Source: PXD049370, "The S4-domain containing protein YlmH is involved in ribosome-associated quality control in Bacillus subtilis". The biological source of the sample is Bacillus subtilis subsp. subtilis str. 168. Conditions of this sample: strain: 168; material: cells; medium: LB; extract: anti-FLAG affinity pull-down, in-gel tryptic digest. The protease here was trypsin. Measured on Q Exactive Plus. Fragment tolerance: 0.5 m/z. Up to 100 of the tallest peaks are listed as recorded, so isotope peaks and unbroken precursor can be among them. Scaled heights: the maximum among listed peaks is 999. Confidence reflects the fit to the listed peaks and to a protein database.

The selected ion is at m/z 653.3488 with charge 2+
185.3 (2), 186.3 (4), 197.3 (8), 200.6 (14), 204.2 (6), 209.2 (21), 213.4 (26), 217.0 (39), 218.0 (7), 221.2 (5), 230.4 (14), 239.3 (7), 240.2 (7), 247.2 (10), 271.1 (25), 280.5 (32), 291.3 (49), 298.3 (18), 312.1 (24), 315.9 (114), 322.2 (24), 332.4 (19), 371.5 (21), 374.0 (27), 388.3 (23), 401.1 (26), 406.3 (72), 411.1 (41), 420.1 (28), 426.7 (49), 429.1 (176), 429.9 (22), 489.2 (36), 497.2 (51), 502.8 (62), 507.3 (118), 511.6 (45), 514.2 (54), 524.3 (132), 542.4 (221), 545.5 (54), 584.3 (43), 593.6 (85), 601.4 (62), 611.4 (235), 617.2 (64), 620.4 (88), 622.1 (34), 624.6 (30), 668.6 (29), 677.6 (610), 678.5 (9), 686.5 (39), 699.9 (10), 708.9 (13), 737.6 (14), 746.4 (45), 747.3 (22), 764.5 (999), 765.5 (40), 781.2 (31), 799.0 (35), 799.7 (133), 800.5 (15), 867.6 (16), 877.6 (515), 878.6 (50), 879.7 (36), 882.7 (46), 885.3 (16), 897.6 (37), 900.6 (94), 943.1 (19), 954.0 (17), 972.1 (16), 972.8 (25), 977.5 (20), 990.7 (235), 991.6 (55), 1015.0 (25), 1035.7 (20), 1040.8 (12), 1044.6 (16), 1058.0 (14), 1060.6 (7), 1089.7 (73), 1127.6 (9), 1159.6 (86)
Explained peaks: y3 291.3 | y4-H2O 388.3 | y4 406.3 | y5 507.3 | b5-H2O 524.3 | b5 542.4 | y11(2+) 545.5 | b6-H2O 611.4 | y6 620.4 | b7-H2O 668.6 | y7 677.6 | y7 13C 678.5 | b7 686.5 | y8-H2O 746.4 | y8-H2O 13C 747.3 | y8 764.5 | y8 13C 765.5 | b8 799.7 | b8 13C 800.5 | y9 877.6 | y9 13C 878.6 | b9-H2O 882.7 | b9 900.6 | y10 990.7 | y10 13C 991.6 | y11 1089.7 | b12 1159.6
Peptide call: SEVLISGITDGSK
Confidence: 0.99
Other possibilities: none
Elemental formula: C55H96N14O22 | Mass error: +0.5 ppm | Bonds covered: 10 of 12 | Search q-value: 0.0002 | Protein: SPbeta prophage-derived uncharacterized protein YopA (yopA, O31937) | Protein positions: 86-98 | Taxon: Bacillus subtilis | Precursor neutral mass: 1304.683 Da